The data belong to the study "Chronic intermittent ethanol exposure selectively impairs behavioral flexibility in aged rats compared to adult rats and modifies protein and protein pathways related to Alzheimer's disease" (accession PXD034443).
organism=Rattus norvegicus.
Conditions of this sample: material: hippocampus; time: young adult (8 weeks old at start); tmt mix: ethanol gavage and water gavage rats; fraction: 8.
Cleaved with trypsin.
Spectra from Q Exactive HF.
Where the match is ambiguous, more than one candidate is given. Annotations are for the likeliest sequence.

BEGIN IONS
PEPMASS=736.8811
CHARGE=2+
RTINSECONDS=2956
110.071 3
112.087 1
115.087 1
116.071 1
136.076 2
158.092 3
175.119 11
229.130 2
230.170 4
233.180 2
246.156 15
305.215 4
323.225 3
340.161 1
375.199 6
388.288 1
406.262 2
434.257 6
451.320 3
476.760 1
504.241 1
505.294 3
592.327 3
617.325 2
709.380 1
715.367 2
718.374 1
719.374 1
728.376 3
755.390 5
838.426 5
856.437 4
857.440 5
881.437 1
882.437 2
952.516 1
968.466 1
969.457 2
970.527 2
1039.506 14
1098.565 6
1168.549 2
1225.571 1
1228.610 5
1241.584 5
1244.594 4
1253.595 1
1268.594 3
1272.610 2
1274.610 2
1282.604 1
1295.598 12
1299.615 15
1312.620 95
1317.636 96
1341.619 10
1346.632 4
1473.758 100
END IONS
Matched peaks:
  175.119 y1 +R
  246.156 y2 +A
  375.199 y3 +E
  504.241 y4 +E
  617.325 y5 +L
  718.374 y6 +T
  881.437 y7 +Y
  968.466 y8 +S
  1039.506 y9 +A
  434.257 b1 +(+304.21)-E
  505.294 b2 +A
  592.327 b3 +S
  755.390 b4 +Y
  856.437 b5 +T
  1098.565 b7 +LE
  158.092 y1-NH3
  229.130 y2-NH3
  838.426 b5-H2O
  406.262 a1
  112.087 R-NH3 immonium
  136.076 Y immonium
  305.215 tag ion
Putative peptide: (+304.21)-EASYTLEEAR - 99%
Mods: a TMTpro tag on the N-terminus
Calculated mass: 1471.7479 Da
Error: -0.2 ppm
Cleavages seen: 9 of 9
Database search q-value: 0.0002
Precursor neutral mass: 1471.748 Da
Order not fixed by the main ion series: none